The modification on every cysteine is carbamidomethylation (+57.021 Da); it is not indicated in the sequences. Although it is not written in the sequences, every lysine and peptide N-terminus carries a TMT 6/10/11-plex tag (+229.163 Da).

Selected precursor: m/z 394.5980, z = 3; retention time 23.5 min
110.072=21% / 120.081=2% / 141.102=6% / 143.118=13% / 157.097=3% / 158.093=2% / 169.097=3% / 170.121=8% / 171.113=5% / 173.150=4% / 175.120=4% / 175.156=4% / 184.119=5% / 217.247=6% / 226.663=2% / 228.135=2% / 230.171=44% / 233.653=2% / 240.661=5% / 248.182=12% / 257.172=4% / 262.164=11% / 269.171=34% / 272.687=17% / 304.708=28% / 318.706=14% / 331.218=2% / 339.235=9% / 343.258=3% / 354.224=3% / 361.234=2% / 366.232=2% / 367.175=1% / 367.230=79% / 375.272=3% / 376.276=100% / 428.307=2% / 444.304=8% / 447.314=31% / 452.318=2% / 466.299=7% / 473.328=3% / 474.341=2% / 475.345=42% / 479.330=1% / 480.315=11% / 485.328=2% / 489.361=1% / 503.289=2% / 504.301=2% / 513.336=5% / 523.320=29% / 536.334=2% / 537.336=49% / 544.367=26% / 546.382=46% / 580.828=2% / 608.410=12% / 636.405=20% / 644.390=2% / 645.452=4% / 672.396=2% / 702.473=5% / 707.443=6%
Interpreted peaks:
376.276 → y(1) +K
475.345 → y(2) +V
645.452 → y(4) +IG
466.299 → b(2) +VH
233.653 → b(2)^2
537.336 → b(3) +A
269.171 → b(3)^2
707.443 → b(5) +IG
354.224 → b(5)^2
110.072 → immonium H
230.171 → intact tag
Candidate sequences:
1. VHAIGVK (50%)
2. HVAIGVK (20%)
3. something unlisted (30%)
Observed mass: 1180.772 Da

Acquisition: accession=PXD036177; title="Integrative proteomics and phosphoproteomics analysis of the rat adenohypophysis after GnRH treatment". Sample from Rattus norvegicus. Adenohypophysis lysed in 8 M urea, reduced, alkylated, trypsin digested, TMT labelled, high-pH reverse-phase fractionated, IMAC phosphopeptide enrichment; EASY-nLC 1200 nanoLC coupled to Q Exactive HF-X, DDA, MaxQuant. The sample: material: adenohypophysis; multiplexed conditions: negative control and GnRH (gonadorelin) treated. Proteins were digested with trypsin. Fragmentation technique: HCD.